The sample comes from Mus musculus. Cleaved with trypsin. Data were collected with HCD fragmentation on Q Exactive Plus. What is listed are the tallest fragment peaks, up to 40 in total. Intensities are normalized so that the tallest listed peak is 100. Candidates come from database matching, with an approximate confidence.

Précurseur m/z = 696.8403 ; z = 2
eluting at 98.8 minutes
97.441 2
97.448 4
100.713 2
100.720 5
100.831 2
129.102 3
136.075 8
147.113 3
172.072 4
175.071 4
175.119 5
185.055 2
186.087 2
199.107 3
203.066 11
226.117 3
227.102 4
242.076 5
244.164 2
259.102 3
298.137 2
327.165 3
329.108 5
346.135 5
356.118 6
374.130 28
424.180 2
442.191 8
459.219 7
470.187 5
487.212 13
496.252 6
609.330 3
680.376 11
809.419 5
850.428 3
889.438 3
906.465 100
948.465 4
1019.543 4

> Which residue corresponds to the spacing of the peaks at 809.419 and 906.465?
Subtraction gives 97.046, which matches the residue mass of proline (P) (97.053).

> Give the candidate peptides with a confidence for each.
DSGNIPEAIASYR
Reliability: very strong, 99%

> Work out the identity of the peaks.
906.47: y8, 374.13: b4, 487.21: b5, 203.07: b2, 680.38: y6, 136.08: immonium Y, 459.22: a5, 356.12: b4-H2O, 496.25: y4, 175.12: y1, 809.42: y7, 470.19: b5-NH3, 346.14: a4, 242.08: b3-H2O, 175.07: a2, 172.07: int(GN), 227.10: int(PE), 1019.54: y9, 259.10: int(SGN), 199.11: int(PE-CO), 609.33: y5, 889.44: y8-NH3, 298.14: int(PEA), 185.06: b2-H2O

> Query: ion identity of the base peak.
m/z 906.465 is due to y8, that is, the last 8 residues (PEAIASYR), charge 1+.